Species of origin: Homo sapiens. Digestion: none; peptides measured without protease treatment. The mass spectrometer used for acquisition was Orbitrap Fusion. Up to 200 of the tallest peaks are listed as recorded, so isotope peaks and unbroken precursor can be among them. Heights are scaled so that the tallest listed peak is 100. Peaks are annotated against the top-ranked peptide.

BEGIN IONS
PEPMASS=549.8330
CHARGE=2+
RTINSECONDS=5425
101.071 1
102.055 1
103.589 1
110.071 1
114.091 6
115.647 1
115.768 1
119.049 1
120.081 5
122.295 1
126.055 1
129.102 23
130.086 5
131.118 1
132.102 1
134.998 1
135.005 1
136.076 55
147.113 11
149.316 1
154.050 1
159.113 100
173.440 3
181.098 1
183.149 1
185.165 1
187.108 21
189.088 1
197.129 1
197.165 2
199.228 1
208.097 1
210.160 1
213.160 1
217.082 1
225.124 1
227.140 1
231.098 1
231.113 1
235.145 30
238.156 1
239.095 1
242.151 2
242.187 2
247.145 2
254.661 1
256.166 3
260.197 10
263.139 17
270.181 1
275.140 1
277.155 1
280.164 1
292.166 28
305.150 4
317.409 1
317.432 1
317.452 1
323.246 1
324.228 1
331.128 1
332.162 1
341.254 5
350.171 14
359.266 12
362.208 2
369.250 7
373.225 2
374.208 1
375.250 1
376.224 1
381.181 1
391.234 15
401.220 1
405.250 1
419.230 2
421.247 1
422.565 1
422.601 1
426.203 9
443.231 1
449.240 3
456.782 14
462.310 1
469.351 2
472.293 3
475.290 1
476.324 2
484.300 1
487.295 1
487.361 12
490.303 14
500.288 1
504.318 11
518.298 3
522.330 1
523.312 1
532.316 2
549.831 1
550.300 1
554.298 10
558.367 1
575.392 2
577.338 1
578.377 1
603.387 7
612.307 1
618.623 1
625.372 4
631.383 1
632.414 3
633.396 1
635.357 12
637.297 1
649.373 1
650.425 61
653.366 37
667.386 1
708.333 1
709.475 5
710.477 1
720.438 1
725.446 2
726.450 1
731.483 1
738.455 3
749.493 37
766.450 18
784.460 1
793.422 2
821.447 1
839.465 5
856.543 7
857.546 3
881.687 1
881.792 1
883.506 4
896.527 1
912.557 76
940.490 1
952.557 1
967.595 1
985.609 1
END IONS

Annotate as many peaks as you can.
| m/z | ion |
|---|---|
| 147.113 | y1 +K |
| 260.197 | y2 +L |
| 359.266 | y3 +V |
| 487.361 | y4 +K |
| 650.425 | y5 +Y |
| 749.493 | y6 +V |
| 375.250 | y6(2+) |
| 912.557 | y7 +Y |
| 456.782 | y7(2+) |
| 187.108 | b2 +SV |
| 350.171 | b3 +Y |
| 449.240 | b4 +V |
| 612.307 | b5 +Y |
| 839.465 | b7 +KV |
| 952.557 | b8 +L |
| 129.102 | y1-H2O |
| 130.086 | y1-NH3 |
| 242.187 | y2-H2O |
| 341.254 | y3-H2O |
| 469.351 | y4-H2O |
| 633.396 | y5-NH3 |
| 332.162 | b3-H2O |
| 159.113 | a2 |
| 421.247 | a4 |
| 549.831 | parent(2+) |
| 185.165 | int VL-CO |
| 213.160 | int VL |
| 235.145 | int VY-CO |
| 263.139 | int VY |
| 292.166 | int YK |
| 362.208 | int VYV |
| 391.234 | int VYK |
| 426.203 | int YVY |
| 490.303 | int VYKV |
| 504.318 | int YKVL |
| 554.298 | int YVYK |
| 136.076 | Y immonium |

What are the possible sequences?
SVYVYKVLK (confident, 99%)

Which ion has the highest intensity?
m/z 159.113 is due to a2, that is, the first 2 residues (SV), charge 1+, minus CO.